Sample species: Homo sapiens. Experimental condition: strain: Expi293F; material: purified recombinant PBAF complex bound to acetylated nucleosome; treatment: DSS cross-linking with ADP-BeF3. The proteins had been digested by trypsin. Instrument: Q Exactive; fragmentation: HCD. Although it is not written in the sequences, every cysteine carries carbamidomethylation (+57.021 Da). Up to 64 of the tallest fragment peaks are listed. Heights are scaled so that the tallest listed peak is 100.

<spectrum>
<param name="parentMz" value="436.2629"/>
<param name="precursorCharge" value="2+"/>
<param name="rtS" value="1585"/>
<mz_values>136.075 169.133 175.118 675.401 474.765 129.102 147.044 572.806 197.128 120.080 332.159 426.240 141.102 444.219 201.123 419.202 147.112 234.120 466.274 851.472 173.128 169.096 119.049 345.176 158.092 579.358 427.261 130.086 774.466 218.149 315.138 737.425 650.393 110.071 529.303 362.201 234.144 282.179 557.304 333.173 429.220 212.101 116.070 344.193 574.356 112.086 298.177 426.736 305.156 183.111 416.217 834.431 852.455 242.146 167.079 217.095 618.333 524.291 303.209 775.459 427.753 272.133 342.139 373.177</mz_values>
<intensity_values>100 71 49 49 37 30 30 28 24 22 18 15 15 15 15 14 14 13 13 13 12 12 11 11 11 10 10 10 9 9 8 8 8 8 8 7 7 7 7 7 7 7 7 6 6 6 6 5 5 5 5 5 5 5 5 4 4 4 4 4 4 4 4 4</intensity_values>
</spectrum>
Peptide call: PVTVIQSK [firm]
Chemical formula: C39H70N10O12; Precursor error: -7.1 ppm; Matched intensity: 30%; Protein match: AT-rich interactive domain-containing protein 2 (ARID2, Q68CP9); Residues: 699-706; Protein's organism: Homo sapiens; Residues whose order the peaks leave open: V4-I5
Assignments: 169.133 a2, 675.401 y6, 129.102 y1-H2O, 197.128 b2, 147.112 y1, 345.176 y3-NH3, 427.261 prec-H2O++, 130.086 y1-NH3, 774.466 y7, 362.201 y3, 234.144 y2, 344.193 y3-H2O, 574.356 y5, 298.177 b3, 427.753 prec-NH3++